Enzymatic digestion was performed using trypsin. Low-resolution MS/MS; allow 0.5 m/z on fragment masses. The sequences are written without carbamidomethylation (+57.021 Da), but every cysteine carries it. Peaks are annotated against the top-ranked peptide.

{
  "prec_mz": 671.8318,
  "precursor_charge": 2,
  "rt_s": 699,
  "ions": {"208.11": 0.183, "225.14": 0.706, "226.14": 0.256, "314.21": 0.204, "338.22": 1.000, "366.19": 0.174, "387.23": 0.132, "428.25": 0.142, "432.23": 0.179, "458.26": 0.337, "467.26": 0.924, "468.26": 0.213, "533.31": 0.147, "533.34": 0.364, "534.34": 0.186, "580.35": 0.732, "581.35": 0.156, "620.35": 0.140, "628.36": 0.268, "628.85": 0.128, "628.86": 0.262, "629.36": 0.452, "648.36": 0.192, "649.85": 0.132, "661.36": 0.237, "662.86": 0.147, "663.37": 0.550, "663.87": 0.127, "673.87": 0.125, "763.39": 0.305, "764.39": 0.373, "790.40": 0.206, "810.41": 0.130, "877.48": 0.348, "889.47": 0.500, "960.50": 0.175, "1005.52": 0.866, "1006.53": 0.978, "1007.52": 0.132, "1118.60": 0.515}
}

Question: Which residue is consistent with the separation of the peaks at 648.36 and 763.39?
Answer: A difference of 115.03 is observed; it matches aspartate (D), residue mass 115.03.

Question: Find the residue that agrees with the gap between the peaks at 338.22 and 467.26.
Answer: Between the peaks lies a gap of 129.04, matching glutamate (E), for which the residue mass is 129.04.

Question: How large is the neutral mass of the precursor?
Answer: Subtract 1.00728 from the m/z and multiply the result by 2: 1341.649 Da.

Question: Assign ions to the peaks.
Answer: y5 (533.34), y6 +D (648.36), y7 +D (763.39), y9 +EI (1005.52), y10 +I (1118.60), y11^2 +H (628.36), b2 +SH (225.14), b3 +I (338.22), b4 +E (467.26), b5 +I (580.35), b7 +DD (810.41), y4-H2O (428.25), b2-NH3 (208.11), p-H2O^2 (662.86), b4+i (468.26), b5+i (581.35)

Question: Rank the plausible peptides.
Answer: SHIEIDDSTGLR (confident, 99%)